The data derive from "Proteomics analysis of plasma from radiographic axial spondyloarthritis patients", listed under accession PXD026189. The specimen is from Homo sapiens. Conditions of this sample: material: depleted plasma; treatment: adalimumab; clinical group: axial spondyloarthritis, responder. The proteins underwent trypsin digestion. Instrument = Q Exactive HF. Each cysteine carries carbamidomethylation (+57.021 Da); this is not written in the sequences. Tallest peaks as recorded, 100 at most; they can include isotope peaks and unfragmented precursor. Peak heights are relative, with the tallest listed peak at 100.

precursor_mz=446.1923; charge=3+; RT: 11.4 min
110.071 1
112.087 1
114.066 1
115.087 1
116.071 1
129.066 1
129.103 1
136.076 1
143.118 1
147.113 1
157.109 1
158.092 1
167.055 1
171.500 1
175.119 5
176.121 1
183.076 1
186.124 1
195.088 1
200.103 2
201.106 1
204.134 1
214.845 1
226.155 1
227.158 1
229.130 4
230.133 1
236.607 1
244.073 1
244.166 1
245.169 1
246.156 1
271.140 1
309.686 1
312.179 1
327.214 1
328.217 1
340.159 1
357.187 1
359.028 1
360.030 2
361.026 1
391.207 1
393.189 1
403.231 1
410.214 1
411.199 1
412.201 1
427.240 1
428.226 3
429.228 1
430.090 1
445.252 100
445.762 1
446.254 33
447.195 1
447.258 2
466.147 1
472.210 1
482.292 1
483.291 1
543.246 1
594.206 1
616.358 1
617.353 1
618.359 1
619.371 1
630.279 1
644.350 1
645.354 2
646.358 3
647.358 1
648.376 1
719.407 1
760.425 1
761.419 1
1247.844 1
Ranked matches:
- [Gln->pyro-Glu]-QCGHQISACHR	0.99
Modifications: cyclisation to pyroglutamate on the N-terminus
Formula: C52H81N21O17S2
Theoretical neutral mass: 1335.5561 Da
Share of listed intensity explained: 5%
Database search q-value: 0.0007
Species: Homo sapiens
Measured neutral mass: 1335.555 Da
Order not fixed by the main ion series: Q1-H4
Annotation: 110.071 = imm(H) | 112.087 = imm(R-NH3) | 157.109 = y1-H2O | 158.092 = y1-NH3 | 175.119 = y1 | 176.121 = y1 M+1 | 236.607 = y3^2+ | 244.073 = a2 | 312.179 = y2 | 466.147 = b4 | 472.210 = y3 | 543.246 = y4 | 594.206 = b5 | 630.279 = y5